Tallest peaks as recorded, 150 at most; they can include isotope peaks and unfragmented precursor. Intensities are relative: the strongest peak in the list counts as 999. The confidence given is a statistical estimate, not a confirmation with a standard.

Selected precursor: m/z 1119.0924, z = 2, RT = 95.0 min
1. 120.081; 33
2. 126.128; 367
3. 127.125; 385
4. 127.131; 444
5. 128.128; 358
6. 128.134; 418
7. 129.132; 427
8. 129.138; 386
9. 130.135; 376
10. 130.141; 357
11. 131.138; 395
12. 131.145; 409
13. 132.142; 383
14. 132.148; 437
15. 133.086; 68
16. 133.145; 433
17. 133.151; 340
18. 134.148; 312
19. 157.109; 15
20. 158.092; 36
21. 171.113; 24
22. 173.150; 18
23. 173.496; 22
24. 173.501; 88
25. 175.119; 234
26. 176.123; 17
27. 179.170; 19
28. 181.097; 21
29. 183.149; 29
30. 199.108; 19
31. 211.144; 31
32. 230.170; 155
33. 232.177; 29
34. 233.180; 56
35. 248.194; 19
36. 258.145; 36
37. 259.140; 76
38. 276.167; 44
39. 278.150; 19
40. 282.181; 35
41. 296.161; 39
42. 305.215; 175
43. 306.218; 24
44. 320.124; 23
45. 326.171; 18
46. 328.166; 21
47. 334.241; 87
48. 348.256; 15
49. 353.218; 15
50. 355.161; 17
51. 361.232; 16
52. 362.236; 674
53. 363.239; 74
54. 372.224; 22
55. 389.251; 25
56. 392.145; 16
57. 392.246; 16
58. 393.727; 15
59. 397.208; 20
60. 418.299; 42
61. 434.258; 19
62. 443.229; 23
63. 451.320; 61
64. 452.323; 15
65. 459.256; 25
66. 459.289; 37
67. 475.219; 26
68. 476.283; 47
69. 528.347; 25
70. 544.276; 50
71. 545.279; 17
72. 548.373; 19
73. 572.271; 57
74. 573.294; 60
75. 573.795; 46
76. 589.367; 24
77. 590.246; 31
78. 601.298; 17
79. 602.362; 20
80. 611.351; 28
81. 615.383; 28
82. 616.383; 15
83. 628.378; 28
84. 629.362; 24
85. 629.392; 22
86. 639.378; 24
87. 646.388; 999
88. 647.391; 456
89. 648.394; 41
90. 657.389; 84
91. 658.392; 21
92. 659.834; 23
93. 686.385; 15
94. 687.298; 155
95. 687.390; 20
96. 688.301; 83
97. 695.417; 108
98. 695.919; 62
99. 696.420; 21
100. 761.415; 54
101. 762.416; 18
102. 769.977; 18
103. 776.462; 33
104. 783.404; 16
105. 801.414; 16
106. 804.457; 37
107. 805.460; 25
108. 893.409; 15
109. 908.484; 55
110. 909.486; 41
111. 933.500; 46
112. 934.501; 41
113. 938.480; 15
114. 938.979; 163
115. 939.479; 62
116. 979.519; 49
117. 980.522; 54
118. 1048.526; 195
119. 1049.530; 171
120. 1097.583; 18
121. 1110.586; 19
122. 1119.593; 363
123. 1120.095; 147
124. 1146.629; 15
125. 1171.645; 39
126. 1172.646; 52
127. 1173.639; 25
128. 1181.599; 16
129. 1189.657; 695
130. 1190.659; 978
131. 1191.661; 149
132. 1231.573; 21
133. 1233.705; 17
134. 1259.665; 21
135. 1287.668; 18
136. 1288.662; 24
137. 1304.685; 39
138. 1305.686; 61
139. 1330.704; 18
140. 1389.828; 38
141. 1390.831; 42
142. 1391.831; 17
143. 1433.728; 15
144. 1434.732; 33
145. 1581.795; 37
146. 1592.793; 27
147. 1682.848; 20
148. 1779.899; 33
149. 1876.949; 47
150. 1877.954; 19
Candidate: (+304.21)-GPPTFEDPLAFDGLSLTR (prob. 0.99)
Modifications: a TMTpro tag on the N-terminus
Molecular formula: C96[13C]7H158N22[15N]2O31
Calculated monoisotopic mass: 2236.1700 Da
Backbone bonds with an ion: 15 of 17
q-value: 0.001
Protein: Ecotropic viral integration site 5-like (Evi5l, A0A0G2K1A4)
Residues whose order the peaks leave open: P3-T4, P8-L9
Fragment matches: 646.388 -> y(6), 1190.659 -> y(11) iso1, 1189.657 -> y(11), 362.236 -> b(1), 647.391 -> y(6) iso1, 127.131 -> reporter, 132.148 -> reporter, 133.145 -> reporter, 129.132 -> reporter, 128.134 -> reporter, 131.145 -> reporter, 131.138 -> reporter, 129.138 -> reporter, 127.125 -> reporter, 132.142 -> reporter, 130.135 -> reporter, 126.128 -> reporter, 128.128 -> reporter, 130.141 -> reporter, 133.151 -> reporter, 134.148 -> reporter, 175.119 -> y(1), 1048.526 -> b(7), 305.215 -> intact tag, 1049.530 -> b(7) iso1, 687.298 -> internal PPTFED, 1191.661 -> y(11) iso2, 334.241 -> a(1), 657.389 -> b(4), 688.301 -> internal PPTFED iso1, 259.140 -> y(2)-NH3, 363.239 -> b(1) iso1, 1305.686 -> y(12) iso1, 572.271 -> internal PPTFE, 908.484 -> y(8), 761.415 -> y(7), 980.522 -> y(9) iso1, 1172.646 -> y(11)-H2O iso1, 544.276 -> internal PLAFD, 979.519 -> y(9), 476.283 -> y(4), 933.500 -> b(6), 276.167 -> y(2), 934.501 -> b(6) iso1, 909.486 -> y(8) iso1, 648.394 -> y(6) iso2, 1304.685 -> y(12), 1171.645 -> y(11)-H2O, 296.161 -> internal PPT, 459.289 -> b(2), 804.457 -> b(5), 158.092 -> y(1)-NH3, 258.145 -> internal GLS, 282.181 -> internal PLA, 776.462 -> a(5), 120.081 -> immonium F, 211.144 -> internal PL, 590.246 -> internal PTFED, 183.149 -> internal PL-CO, 628.378 -> y(6)-H2O, 475.219 -> internal PTFE, 528.347 -> a(3), 389.251 -> y(3), 459.256 -> y(4)-NH3, 805.460 -> b(5) iso1, 1288.662 -> y(12)-NH3 iso1, 171.113 -> internal GL, 589.367 -> y(5), 306.218 -> intact tag iso1, 639.378 -> b(4)-H2O, 629.362 -> y(6)-NH3, 320.124 -> internal FDG, 443.229 -> internal PPTF, 629.392 -> a(4), 372.224 -> y(3)-NH3, 181.097 -> internal PT-H2O, 658.392 -> b(4) iso1, 397.208 -> internal DPLA, 1110.586 -> prec-NH3²⁺, 199.108 -> internal PT, 278.150 -> internal PPT-H2O, 326.171 -> internal DPL, 762.416 -> y(7) iso1, 1287.668 -> y(12)-NH3, 176.123 -> y(1) iso1, 545.279 -> internal PLAFD iso1, 601.298 -> internal PLAFDG, 392.145 -> internal FED, 157.109 -> y(1)-H2O, 1433.728 -> y(13), 938.480 -> y(17)²⁺

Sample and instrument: The sample comes from Rattus norvegicus. Sample details: material: whole brain. Cleavage enzyme: trypsin. For these measurements the instrument was Orbitrap Fusion and fragmentation was done by HCD.